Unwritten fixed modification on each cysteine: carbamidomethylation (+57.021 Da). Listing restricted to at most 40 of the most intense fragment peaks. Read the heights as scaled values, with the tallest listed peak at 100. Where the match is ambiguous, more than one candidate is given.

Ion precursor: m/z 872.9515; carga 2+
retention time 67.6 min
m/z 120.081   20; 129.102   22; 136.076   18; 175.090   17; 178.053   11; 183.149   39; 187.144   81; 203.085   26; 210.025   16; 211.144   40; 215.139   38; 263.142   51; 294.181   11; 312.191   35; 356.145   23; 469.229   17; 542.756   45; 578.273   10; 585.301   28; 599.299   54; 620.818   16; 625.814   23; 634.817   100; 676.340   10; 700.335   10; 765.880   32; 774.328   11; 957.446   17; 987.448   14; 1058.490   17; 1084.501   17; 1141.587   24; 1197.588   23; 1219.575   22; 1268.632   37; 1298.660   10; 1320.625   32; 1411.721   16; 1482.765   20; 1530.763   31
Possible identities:
1. TLPLTGSTFHDQIAML (probable, 90%)
Chemical formula: C78H125N19O24S | Calculated mass: 1743.8866 Da | Mass error: +1.1 ppm | Cleavages seen: 6 of 15 | Source protein: Double-stranded RNA-specific adenosine deaminase (ADAR, P55265) | Position in protein: 832-847 | Neutral mass: 1743.888 Da | Termini: one end was not made by the enzyme | Order taken from the database: T1-L2, G6-I13, M15-L16
Annotated peaks:
- y2 +ML, 263.142
- y11, 1219.575
- y12 +T, 1320.625
- y14 +PL, 1530.763
- y14++, 765.880
- b2 +TL, 215.139
- b3 +P, 312.191
- b13, 1411.721
- b14 +A, 1482.765
- y8-NH3, 957.446
- y9-NH3, 1058.490
- b3-H2O, 294.181
- a2, 187.144
- int AM-CO, 175.090
- int LP-CO, 183.149
- int AM, 203.085
- int LP, 211.144
- F immonium, 120.081

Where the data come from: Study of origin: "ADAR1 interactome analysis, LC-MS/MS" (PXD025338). The sample material stems from Homo sapiens. Sample details: strain: HEK-293T; material: cells. The protease here was trypsin. Peptides were fragmented with HCD and the spectra were recorded on Q Exactive.